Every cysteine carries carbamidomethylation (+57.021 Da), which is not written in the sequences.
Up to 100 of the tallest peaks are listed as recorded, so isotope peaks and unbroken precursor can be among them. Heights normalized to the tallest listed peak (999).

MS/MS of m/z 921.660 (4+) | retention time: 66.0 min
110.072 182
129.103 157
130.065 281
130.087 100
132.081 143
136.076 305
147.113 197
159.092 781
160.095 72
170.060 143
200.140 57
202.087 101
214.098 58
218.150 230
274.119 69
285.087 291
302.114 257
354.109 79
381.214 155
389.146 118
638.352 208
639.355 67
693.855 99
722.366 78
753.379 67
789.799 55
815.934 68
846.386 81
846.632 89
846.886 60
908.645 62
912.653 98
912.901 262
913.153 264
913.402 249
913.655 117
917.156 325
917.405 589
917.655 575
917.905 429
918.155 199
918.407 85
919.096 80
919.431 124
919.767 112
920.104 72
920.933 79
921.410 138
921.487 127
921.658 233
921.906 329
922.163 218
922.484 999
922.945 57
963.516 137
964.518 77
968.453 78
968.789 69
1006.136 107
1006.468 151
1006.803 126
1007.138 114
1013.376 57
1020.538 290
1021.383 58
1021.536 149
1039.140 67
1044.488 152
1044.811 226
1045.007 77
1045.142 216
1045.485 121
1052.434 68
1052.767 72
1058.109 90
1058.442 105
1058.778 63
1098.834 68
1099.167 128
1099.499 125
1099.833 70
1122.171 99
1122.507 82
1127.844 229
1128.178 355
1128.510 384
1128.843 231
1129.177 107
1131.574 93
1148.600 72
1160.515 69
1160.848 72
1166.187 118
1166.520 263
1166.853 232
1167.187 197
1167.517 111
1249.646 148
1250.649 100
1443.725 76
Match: WDSYDNFSGHRDDGMEEVVGHTQGPLDGSLYAK picked at isotope +1
Probability: 0.90
Molecular formula: C159H228N44O56S | Intensity explained: 64% | Observed mass: 3682.611 Da (M+1 peak)
What each peak is: 147.11 is y1, 218.15 is y2, 381.21 is y3, 638.35 is y6, 753.38 is y7, 963.52 is y9, 1020.54 is y10, 1148.60 is y11, 1249.65 is y12, 693.86 is y13(2+), 1443.73 is y14, 722.37 is y14(2+), 919.10 is y26(3+), 1006.14 is y28(3+), 1098.83 is y30(3+), 1127.84 is y31(3+), 1166.19 is y32(3+), 302.11 is b2, 389.15 is b3, 1021.38 is b17(2+), 129.10 is y1-H2O, 130.09 is y1-NH3, 200.14 is y2-H2O, 1131.57 is y11-NH3, 789.80 is b13-NH3(2+), 274.12 is a2, 917.16 is precursor-NH3(4+), 921.41 is precursor(4+), 110.07 is imm H, 136.08 is imm Y, 159.09 is imm W, 160.10 is imm W iso1, 639.36 is y6 iso1, 917.41 is precursor-NH3(4+) iso1, 917.66 is precursor-NH3(4+) iso2, 917.91 is precursor-NH3(4+) iso3, 919.43 is y26(3+) iso1, 919.77 is y26(3+) iso2, 920.10 is y26(3+) iso3, 921.66 is precursor(4+) iso1, 921.91 is precursor(4+) iso2, 922.16 is precursor(4+) iso3, 964.52 is y9 iso1, 1006.47 is y28(3+) iso1, 1006.80 is y28(3+) iso2, 1007.14 is y28(3+) iso3, 1021.54 is y10 iso1, 1099.17 is y30(3+) iso1, 1099.50 is y30(3+) iso2, 1099.83 is y30(3+) iso3, 1128.18 is y31(3+) iso1, 1128.51 is y31(3+) iso2, 1128.84 is y31(3+) iso3, 1166.52 is y32(3+) iso1, 1166.85 is y32(3+) iso2, 1167.19 is y32(3+) iso3, 1250.65 is y12 iso1

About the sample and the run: The sample was obtained from Homo sapiens. Digestion protease: trypsin. Fragmented using HCD.